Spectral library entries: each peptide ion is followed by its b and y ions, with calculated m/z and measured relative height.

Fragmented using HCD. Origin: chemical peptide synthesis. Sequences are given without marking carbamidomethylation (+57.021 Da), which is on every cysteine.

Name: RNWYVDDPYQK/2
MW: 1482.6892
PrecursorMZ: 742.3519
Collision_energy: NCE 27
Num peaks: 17
147.113 9 y1
271.151 2 b2
275.171 13 y2
438.235 4 y3
457.231 2 b3
475.212 2 b7++
523.738 9 b8++
535.287 100 y4
620.294 4 b4
650.314 13 y5
719.362 7 b5
765.341 2 y6
834.389 23 b6
949.416 100 b7
1046.469 2 b8
1209.532 13 b9
1337.591 7 b10

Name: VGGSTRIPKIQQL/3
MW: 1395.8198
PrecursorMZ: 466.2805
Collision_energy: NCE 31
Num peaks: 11
132.102 3 y1
157.097 7 b2
260.160 5 y2
388.219 3 y3
548.846 1 y9++
558.299 1 b6
592.362 2 y10++
620.872 19 y11++
649.383 100 y12++
671.383 2 b7
726.451 5 y6

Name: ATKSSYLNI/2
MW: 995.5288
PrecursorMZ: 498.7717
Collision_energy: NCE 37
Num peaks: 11
132.102 100 y1
173.092 22 b2
246.145 60 y2
301.187 13 b3
388.219 27 b4
475.251 24 b5
638.314 82 b6
751.398 23 b7
824.451 9 y7
865.441 9 b8
925.499 3 y8

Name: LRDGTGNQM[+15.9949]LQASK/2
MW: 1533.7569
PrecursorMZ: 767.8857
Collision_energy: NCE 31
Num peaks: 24
147.113 39 y1
234.145 98 y2
270.192 20 b2
305.182 100 y3
385.219 39 b3
421.709 14 b8++
433.241 43 y4
495.227 33 b9++
546.325 27 y5
551.769 15 b10++
615.798 16 b11++
651.317 15 b12++
693.360 15 y6
694.833 15 b13++
714.353 23 b7
842.411 35 b8
989.447 28 b9
992.483 4 y9
1102.531 42 b10
1150.552 17 y11
1230.590 34 b11
1265.579 10 y12
1301.627 28 b12
1388.659 14 b13

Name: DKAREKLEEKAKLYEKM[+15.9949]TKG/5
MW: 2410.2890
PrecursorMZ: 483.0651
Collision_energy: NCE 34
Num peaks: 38
204.134 93 y2
226.612 7 y4++
236.137 12 b4++
244.129 30 b2
290.660 21 y5++
300.659 14 b5++
305.182 60 y3
315.166 21 b3
355.181 5 y6++
364.706 35 b6++
395.550 19 y10+++
409.895 21 b10+++
421.248 51 b7++
433.574 23 b11+++
436.713 35 y7++
438.248 26 y11+++
452.217 86 y4
471.267 30 b4
476.272 100 b12+++
481.262 23 y12+++
485.769 79 b8++
493.255 51 y8++
513.967 30 b13+++
550.291 63 b9++
557.302 70 y9++
561.971 26 y14+++
568.321 35 b14+++
580.312 37 y5
592.821 44 y10++
600.310 26 b5
611.335 58 b15+++
614.338 47 b10++
649.857 30 b11++
709.355 23 y6
728.405 23 b6
872.418 19 y7
970.532 12 b8
985.502 9 y8

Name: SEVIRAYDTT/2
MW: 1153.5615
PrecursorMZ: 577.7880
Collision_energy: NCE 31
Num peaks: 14
120.066 73 y1
217.082 100 b2
221.113 27 y2
316.150 24 b3
410.222 3 b7++
518.259 9 b9++
585.336 14 b5
656.373 18 b6
726.342 23 y6
819.436 37 b7
839.426 42 y7
934.463 74 b8
938.494 56 y8
1035.510 27 b9